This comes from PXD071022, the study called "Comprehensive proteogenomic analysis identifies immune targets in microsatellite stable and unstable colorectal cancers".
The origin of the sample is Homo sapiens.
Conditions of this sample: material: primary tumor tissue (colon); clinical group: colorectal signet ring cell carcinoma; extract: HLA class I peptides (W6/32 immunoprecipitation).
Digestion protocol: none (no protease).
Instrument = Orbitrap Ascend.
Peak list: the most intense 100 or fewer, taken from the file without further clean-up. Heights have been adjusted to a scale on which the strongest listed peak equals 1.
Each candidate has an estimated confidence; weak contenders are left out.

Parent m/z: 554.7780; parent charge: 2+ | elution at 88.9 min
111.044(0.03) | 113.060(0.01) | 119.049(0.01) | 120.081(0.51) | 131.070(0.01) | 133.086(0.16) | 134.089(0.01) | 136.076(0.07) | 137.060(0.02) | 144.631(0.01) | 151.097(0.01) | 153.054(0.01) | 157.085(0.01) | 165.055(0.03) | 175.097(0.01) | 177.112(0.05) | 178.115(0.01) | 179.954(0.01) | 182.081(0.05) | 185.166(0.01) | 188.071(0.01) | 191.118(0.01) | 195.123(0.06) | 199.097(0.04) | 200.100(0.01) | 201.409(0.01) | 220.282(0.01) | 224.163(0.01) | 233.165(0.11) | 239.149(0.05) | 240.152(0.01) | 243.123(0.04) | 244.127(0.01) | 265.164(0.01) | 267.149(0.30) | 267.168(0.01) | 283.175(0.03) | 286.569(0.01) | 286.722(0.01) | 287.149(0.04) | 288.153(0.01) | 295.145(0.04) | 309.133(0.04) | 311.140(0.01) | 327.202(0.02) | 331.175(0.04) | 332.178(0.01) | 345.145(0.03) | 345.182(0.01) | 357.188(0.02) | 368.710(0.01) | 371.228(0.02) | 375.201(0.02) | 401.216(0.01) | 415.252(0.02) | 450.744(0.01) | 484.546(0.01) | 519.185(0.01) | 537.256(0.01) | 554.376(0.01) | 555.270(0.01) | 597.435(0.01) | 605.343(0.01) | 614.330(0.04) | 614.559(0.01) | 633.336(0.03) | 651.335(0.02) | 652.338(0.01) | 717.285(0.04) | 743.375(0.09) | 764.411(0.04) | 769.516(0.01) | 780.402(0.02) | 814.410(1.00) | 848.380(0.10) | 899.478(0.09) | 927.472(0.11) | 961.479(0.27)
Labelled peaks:
- y1+ +Y, 182.08
- y2+ +Y, 345.15
- y4+ +RL, 614.33
- y5+ +E, 743.38
- y6+ +A, 814.41
- y7+ +F, 961.48
- b2+ +FF, 295.15
- b6+, 764.41
- b7+ +Y, 927.47
- a2+, 267.15
- a7+, 899.48
- int. AER, 357.19
- imm(F), 120.08
- imm(Y), 136.08
Assignment: FFAERLYY (prob. 99%)
Chemical formula: C56H73N11O13
Calculated monoisotopic mass: 1107.5389 Da
Mass error: +2.3 ppm
Bond coverage: 6 of 7
Source protein: Annexin A7 (ANXA7, P20073)
Position in protein: 420-427
Observed mass: 1107.541 Da
Order not fixed by the main ion series: R5-L6